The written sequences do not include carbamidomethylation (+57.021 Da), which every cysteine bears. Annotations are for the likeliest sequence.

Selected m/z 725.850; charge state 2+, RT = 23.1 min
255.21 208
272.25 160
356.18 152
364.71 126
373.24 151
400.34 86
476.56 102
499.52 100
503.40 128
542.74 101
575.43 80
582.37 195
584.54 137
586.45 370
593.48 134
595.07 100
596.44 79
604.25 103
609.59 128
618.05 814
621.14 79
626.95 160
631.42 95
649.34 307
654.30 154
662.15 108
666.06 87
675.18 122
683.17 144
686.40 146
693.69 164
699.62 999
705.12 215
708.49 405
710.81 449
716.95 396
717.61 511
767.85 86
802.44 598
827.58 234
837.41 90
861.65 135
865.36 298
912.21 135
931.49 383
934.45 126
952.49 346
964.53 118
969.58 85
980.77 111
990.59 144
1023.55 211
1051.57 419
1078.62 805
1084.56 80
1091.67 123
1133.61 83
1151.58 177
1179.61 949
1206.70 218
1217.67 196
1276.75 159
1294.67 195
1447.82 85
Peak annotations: 272.25 y2+ +PR; 400.34 y3+ +Q; 499.52 y4+ +V; 586.45 y5+ +S; 802.44 y7+ +SE; 931.49 y8+ +E; 1078.62 y9+ +F; 618.05 y10++ +R; 373.24 b3+ +SER; 649.34 b5+ +FE; 865.36 b7+ +SE; 952.49 b8+ +S; 1051.57 b9+ +V; 1179.61 b10+ +Q; 1276.75 b11+ +P; 255.21 y2-NH3+; 1217.67 y10-NH3+; 356.18 b3-NH3+; 503.40 b4-NH3+; 631.42 b5-H2O+; 934.45 b8-H2O+; 837.41 a7+; 1023.55 a9+; 1151.58 a10+; 716.95 prec-H2O++
Leading candidate: SERFESESVQPR
Confidence in the match: 99%
Modified residues: none | Molecular formula: C60H95N19O23 | Calculated mass: 1449.6848 Da | Share of listed intensity explained: 53% | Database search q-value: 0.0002

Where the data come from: Experimental condition: run type: fraction series; organism: Candidatus Nanohaloarchaeum antarcticus with Halorubrum lacusprofundi (enrichment co-culture); material: cells (whole cell protein extract); extract: SDS-PAGE gel slice, in-gel trypsin digest; fraction: gel slice 52-95 kDa. For digestion, trypsin was used. Mass spectrometer used: Orbitrap Fusion Lumos. MS2 resolution: low (0.5 m/z tolerance).